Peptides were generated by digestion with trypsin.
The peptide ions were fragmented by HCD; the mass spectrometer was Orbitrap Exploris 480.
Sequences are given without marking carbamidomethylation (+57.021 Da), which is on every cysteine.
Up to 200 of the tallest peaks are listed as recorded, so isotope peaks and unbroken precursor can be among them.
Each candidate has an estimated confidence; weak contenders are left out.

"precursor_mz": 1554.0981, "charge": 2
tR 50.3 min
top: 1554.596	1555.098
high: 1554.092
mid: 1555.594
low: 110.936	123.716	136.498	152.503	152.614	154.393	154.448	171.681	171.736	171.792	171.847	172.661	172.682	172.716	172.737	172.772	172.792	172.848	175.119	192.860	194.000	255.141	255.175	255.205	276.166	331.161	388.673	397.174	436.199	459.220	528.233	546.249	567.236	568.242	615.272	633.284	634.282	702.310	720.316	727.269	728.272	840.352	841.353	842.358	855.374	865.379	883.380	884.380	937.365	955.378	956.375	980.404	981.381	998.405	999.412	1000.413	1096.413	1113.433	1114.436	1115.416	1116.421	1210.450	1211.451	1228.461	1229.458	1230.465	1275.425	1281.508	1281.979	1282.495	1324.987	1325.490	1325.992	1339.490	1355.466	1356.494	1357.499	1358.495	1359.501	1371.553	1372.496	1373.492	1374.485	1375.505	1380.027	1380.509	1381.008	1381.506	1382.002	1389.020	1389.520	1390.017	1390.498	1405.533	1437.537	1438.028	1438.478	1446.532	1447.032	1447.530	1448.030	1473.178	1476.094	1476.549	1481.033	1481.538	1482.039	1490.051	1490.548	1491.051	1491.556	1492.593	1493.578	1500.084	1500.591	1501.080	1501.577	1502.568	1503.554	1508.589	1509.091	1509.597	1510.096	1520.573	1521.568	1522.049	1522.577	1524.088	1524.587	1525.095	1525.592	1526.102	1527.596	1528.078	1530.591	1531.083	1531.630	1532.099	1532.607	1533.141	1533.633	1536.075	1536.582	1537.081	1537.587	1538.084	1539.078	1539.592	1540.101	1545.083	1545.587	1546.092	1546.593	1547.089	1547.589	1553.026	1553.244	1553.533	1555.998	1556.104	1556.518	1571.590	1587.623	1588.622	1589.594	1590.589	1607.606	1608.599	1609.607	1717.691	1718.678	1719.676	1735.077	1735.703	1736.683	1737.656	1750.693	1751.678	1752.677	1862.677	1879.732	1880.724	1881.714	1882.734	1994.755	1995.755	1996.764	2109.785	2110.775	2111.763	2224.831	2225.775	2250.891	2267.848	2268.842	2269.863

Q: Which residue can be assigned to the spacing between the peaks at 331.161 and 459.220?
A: A difference of 128.059 is observed; it matches glutamine (Q), residue mass 128.059.

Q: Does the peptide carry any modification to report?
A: Nope.

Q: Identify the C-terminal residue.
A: Arginine (R).

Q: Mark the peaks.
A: y1 +R 175.119; y2 +T 276.166; y3 +C 436.199; y4 +M 567.236; y5 +C 727.269; y6 +L 840.352; y7 +D 955.378; y8 +C 1115.416; y10 +PC 1372.496; y11 +K 1500.591; y12 +S 1587.623; y13 +Y 1750.693; y14 +E 1879.732; y15 +D 1994.755; y16 +D 2109.785; y17 +D 2224.831; y21^2 1324.987; y22^2 +Q 1389.020; y23^2 +D 1446.532; y24^2 +S 1490.051; b3 +KSD 331.161; b4 +Q 459.220; b5 +S 546.249; b6 +S 633.284; b7 +S 720.316; b8 +Y 883.380; b9 +D 998.405; b10 +D 1113.433; b11 +D 1228.461; b12 +E 1357.499; b13 +Y 1520.573; b14 +S 1607.606; b15 +K 1735.703; b19 2267.848; y7-H2O 937.365; y10-NH3 1355.466; y22-H2O^2 1380.027; y22-NH3^2 1380.509; y23-H2O^2 1437.537; y24-H2O^2 1481.033; b6-H2O 615.272; b7-H2O 702.310; b8-H2O 865.379; b9-H2O 980.404; b9-NH3 981.381; b10-NH3 1096.413; b11-H2O 1210.450; b12-H2O 1339.490; b14-H2O 1589.594; b15-H2O 1717.691; precursor-H2O^2 1545.083; precursor-NH3^2 1545.587; precursor^2 1554.092; y4 isotope 568.242; b6 isotope 634.282; y5 isotope 728.272; y6 isotope 841.353; y6 2nd isotope 842.358; b8 isotope 884.380; y7 isotope 956.375; b9 isotope 999.412; b9 2nd isotope 1000.413; b10 isotope 1114.436; y8 isotope 1116.421; b11-H2O isotope 1211.451; b11 isotope 1229.458; b11 2nd isotope 1230.465; y21^2 isotope 1325.490; y21^2 2nd isotope 1325.992; b12 isotope 1358.495; b12 2nd isotope 1359.501; y10 isotope 1373.492; y10 2nd isotope 1374.485; y22-NH3^2 isotope 1381.008; y22-NH3^2 2nd isotope 1381.506; y22-NH3^2 3rd isotope 1382.002; y22^2 isotope 1389.520; y22^2 2nd isotope 1390.017; y23-H2O^2 isotope 1438.028; y23^2 isotope 1447.032; y23^2 2nd isotope 1447.530; y23^2 3rd isotope 1448.030; y24-H2O^2 isotope 1481.538; y24-H2O^2 2nd isotope 1482.039; y24^2 isotope 1490.548; y24^2 2nd isotope 1491.051; y24^2 3rd isotope 1491.556; b13 isotope 1521.568; b13 2nd isotope 1522.577; precursor-NH3^2 isotope 1546.092; precursor-NH3^2 2nd isotope 1546.593; precursor-NH3^2 3rd isotope 1547.089; precursor^2 isotope 1554.596; precursor^2 2nd isotope 1555.098; precursor^2 3rd isotope 1555.594; y12 isotope 1588.622; b14-H2O isotope 1590.589; b14 isotope 1608.599; b14 2nd isotope 1609.607; y14 isotope 1880.724; y14 2nd isotope 1881.714; y14 3rd isotope 1882.734; y15 isotope 1995.755; y15 2nd isotope 1996.764; y16 isotope 2110.775; y16 2nd isotope 2111.763; b19 isotope 2268.842; b19 2nd isotope 2269.863

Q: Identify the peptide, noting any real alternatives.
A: KSDQSSSYDDDEYSKPCCDLCMCTR
Reliability: near certain, 99%

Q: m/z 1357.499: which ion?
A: You are looking at b12 at m/z 1357.499, which corresponds to the first 12 residues (KSDQSSSYDDDE), charge 1+.

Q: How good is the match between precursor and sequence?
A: From the calculated m/z, 1554.0932, an error of +3.1 ppm follows.